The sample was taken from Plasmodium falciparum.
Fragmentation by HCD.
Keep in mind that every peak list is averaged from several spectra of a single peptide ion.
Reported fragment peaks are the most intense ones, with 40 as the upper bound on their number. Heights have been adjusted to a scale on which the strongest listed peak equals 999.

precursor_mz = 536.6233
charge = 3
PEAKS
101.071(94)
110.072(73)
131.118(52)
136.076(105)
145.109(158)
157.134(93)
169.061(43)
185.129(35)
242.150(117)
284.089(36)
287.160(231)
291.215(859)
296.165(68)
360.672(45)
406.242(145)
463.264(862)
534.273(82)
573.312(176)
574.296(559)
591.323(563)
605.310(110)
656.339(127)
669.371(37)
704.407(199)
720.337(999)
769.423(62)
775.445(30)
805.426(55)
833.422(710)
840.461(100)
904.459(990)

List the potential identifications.
(itraq4)-LM(ox)EADIAIQGDK(itraq4) 99%

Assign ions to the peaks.
291.215 y(1)+ | 406.242 y(2)+ | 463.264 y(3)+ | 591.323 y(4)+ | 296.165 y(4)++ | 704.407 y(5)+ | 775.445 y(6)+ | 534.273 b(3)+ | 605.310 b(4)+ | 720.337 b(5)+ | 833.422 b(6)+ | 904.459 b(7)+ | 573.312 y(4)-H2O+ | 574.296 y(4)-NH3+ | 287.160 y(4)-H2O++ | 656.339 b(5)-CH4SO+ | 769.423 b(6)-CH4SO+ | 840.461 b(7)-CH4SO+ | 805.426 a(6)+ | 157.134 int(IA-CO) | 185.129 int(IA) | 242.150 int(IQ) | 101.071 immonium Q | 145.109 whole tag

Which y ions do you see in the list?
y1, y2, y3, y4, y5 and y6.